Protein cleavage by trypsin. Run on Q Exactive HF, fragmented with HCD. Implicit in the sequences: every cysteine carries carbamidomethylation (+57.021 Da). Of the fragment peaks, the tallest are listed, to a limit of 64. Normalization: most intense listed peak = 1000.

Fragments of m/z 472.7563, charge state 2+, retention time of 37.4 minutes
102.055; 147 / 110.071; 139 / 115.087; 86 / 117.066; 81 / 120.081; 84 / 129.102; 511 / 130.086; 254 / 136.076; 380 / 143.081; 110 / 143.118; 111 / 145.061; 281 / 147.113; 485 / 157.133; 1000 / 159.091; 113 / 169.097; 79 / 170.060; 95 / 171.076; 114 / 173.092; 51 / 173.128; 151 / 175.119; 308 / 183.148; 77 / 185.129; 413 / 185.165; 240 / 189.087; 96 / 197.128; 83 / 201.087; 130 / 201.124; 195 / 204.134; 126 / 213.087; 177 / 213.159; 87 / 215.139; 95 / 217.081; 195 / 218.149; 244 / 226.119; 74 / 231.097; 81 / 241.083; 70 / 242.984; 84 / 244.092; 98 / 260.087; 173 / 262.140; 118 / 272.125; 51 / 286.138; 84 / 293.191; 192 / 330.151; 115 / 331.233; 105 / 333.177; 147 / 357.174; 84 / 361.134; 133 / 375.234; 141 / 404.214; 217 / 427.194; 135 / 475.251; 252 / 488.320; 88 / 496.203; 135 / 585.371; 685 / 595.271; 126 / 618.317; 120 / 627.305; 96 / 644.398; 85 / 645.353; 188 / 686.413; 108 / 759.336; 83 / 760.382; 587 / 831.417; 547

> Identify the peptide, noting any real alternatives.
  IADGLAAADK, 0.99

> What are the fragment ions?
129.102 [y1-H2O] | 130.086 [y1-NH3] | 147.113 [y1] | 157.133 [a2] | 185.129 [b2] | 244.092 [internal-ADG] | 262.140 [y2] | 286.138 [internal-DGL] | 333.177 [y3] | 357.174 [b4] | 404.214 [y4] | 475.251 [y5] | 645.353 [y7] | 760.382 [y8] | 831.417 [y9]